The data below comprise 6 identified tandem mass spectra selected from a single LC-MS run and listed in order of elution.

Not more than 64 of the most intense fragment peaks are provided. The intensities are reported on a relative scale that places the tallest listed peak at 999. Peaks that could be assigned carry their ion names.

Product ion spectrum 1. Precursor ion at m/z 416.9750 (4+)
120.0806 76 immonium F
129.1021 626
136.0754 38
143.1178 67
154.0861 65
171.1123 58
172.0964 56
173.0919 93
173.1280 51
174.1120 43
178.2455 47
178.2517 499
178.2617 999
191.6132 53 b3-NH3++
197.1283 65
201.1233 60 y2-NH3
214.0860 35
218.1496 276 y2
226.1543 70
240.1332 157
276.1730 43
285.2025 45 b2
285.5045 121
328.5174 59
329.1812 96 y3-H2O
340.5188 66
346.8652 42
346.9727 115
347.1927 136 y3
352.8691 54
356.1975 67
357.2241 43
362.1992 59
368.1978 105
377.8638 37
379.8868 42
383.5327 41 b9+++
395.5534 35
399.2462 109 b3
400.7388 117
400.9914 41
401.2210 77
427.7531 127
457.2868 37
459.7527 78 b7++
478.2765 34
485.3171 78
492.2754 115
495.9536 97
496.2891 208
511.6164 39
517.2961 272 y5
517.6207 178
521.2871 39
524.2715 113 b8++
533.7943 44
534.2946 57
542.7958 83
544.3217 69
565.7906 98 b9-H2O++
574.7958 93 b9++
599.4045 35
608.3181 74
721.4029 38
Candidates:
  RKNPKFM[Oxidation]ETVAEKA (prob. 99%)
Mods: oxidation on M7; Explained intensity: 22%; Precursor neutral mass: 1663.871 Da
Likely interfering peptide: ISRIKQSELSAKM[Oxidation]R/4 at m/z 416.49, with b3 357.22, y4 521.29, y5 608.32, y6 721.40

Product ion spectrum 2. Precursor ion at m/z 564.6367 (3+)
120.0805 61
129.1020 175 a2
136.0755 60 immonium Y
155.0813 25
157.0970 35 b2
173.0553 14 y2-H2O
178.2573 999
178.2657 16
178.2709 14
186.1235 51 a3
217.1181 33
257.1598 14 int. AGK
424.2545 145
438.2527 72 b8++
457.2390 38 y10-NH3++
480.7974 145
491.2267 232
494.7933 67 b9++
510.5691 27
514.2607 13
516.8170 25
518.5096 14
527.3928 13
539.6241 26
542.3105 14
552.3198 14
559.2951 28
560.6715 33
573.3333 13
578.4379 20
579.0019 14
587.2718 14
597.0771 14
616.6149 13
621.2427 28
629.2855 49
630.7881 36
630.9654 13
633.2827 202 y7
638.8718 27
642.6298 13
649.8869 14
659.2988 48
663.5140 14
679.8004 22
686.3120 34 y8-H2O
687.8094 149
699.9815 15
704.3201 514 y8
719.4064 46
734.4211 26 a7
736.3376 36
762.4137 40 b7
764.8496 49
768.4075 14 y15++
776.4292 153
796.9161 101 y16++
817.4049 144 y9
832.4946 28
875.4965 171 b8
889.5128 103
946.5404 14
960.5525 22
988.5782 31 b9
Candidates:
  VGGKKEYLIAGKAEGDG (prob. 90%)
Mods: none; Explained intensity: 39%; Precursor neutral mass: 1690.888 Da

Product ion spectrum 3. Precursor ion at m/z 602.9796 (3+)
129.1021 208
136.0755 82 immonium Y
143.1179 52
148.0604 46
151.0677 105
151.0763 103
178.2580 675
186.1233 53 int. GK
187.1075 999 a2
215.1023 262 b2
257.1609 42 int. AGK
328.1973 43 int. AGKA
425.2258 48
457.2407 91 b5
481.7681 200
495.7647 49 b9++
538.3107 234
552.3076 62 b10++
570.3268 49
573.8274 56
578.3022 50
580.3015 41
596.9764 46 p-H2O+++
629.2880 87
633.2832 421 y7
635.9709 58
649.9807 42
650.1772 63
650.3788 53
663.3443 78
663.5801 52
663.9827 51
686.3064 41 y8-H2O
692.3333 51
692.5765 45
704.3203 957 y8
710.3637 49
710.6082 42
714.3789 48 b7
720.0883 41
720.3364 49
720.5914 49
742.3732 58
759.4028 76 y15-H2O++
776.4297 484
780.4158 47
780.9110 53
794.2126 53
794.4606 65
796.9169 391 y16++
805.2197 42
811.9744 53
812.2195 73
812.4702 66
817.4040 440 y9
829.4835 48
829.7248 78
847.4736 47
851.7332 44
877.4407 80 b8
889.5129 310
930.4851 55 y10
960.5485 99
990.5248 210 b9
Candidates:
  DVGGKKEYLIAGKAEGDG (prob. 90%)
Mods: none; Explained intensity: 51%; Precursor neutral mass: 1805.917 Da

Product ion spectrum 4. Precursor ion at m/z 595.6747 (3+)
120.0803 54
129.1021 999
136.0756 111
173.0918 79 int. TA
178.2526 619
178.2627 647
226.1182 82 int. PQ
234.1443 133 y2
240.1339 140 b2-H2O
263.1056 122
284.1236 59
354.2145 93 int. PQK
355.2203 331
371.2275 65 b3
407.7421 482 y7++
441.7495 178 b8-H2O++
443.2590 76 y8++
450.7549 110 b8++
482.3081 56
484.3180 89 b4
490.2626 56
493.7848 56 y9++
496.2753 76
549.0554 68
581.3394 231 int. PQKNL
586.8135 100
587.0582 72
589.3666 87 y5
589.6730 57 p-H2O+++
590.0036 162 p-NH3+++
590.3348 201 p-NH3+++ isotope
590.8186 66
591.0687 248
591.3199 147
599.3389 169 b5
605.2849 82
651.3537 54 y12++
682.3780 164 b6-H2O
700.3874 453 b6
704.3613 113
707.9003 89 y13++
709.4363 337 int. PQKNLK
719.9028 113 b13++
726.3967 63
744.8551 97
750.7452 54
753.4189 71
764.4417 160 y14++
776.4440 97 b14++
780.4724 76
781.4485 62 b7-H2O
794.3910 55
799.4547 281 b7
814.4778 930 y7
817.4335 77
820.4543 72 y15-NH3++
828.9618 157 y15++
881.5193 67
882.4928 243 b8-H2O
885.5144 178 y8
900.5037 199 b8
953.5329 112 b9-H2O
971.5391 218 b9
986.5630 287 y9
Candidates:
  KELLDTVTAPQKNLKS (prob. 99%)
Mods: none; Explained intensity: 59%; Precursor neutral mass: 1784.002 Da

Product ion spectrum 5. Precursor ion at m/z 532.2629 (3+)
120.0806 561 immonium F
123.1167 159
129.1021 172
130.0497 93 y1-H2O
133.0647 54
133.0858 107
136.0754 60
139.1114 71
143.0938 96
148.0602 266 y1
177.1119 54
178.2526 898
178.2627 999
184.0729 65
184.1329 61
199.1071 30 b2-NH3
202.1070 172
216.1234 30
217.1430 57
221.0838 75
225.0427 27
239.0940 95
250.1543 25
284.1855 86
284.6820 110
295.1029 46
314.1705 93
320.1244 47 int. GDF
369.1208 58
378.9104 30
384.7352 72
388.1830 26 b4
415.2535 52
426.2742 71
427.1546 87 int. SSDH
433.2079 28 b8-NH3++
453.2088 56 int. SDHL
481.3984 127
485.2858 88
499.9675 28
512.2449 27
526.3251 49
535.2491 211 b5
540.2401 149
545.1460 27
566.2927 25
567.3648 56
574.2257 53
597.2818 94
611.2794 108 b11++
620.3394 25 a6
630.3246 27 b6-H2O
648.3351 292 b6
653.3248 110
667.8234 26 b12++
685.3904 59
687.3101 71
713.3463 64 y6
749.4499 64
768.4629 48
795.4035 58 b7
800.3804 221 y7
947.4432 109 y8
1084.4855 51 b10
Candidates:
  SKGDFLFSSDHLIE (prob. 99%)
Mods: none; Explained intensity: 32%; Precursor neutral mass: 1593.767 Da

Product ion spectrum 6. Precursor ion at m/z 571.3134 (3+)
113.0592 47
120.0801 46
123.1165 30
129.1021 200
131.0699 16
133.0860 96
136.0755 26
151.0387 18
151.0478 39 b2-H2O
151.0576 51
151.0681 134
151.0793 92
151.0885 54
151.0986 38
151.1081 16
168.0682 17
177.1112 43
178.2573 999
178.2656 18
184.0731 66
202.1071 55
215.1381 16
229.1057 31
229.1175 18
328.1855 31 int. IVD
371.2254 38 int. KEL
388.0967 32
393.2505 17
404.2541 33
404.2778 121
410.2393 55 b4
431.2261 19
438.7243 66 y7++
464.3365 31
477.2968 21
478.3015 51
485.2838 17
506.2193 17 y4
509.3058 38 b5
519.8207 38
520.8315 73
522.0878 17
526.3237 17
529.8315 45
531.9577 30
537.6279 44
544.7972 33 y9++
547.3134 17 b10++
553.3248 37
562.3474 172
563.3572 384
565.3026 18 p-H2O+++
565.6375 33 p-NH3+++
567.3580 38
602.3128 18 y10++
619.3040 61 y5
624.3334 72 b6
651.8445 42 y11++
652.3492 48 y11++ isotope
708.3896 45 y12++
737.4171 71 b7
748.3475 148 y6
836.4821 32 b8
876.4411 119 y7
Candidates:
  [Gln->pyro-Glu]-QGKIVDLVKELDRDT (prob. 99%)
Mods: cyclisation to pyroglutamate on the N-terminus; Explained intensity: 24%; Precursor neutral mass: 1710.918 Da

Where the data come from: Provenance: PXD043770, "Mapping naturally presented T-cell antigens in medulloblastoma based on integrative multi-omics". Organism: Homo sapiens. Recorded for this sample: material: brain tumor tissue; clinical group: medulloblastoma; extract: HLA class II immunoprecipitation (Tü39 and L243). Data were acquired on peptides that had not been treated with a protease. Acquisition: HCD on Orbitrap Fusion Lumos.